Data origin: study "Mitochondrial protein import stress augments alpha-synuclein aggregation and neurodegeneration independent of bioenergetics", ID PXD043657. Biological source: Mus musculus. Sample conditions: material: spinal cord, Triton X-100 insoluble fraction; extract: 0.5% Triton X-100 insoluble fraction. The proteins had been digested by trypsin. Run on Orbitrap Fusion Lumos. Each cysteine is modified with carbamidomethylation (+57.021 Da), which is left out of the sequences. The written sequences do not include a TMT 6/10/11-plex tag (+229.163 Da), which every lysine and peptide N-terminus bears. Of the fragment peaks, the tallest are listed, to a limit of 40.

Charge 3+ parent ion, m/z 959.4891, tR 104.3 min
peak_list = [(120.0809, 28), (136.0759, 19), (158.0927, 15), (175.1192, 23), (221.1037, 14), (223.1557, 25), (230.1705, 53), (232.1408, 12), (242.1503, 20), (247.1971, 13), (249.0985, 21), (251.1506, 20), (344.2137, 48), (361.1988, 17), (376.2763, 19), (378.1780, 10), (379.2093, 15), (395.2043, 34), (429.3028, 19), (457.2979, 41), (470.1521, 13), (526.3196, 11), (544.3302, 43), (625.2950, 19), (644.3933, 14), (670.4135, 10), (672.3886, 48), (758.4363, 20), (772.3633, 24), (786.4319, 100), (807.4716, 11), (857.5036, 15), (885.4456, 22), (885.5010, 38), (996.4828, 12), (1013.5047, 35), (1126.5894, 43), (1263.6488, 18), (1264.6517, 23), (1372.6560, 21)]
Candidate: NLSQNVQEDDLQHLQLFTEYGR
Probability correct: 99%
Chemical formula: C122[13C]4H195N34[15N]O42; Calculated mass: 2875.4303 Da; Error: +5.3 ppm; Backbone bonds with an ion: 16 of 21; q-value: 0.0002; Protein's organism: Mus musculus; Precursor neutral mass: 2875.445 Da
Peak assignments:
| m/z | ion |
|---|---|
| 175.1192 | y1 |
| 232.1408 | y2 |
| 395.2043 | y3 |
| 625.2950 | y5 |
| 772.3633 | y6 |
| 885.4456 | y7 |
| 1013.5047 | y8 |
| 1126.5894 | y9 |
| 1263.6488 | y10 |
| 996.4828 | y16++ |
| 344.2137 | b1 |
| 457.2979 | b2 |
| 544.3302 | b3 |
| 672.3886 | b4 |
| 786.4319 | b5 |
| 885.5010 | b6 |
| 1372.6560 | b10 |
| 158.0927 | y1-NH3 |
| 378.1780 | y3-NH3 |
| 526.3196 | b3-H2O |
| 429.3028 | a2 |
| 644.3933 | a4 |
| 758.4363 | a5 |
| 857.5036 | a6 |
| 223.1557 | int HL-CO |
| 242.1503 | int LQ |
| 251.1506 | int HL |
| 379.2093 | int LQH |
| 120.0809 | imm. F |
| 136.0759 | imm. Y |
| 230.1705 | whole tag |
| 1264.6517 | y10 M+1 |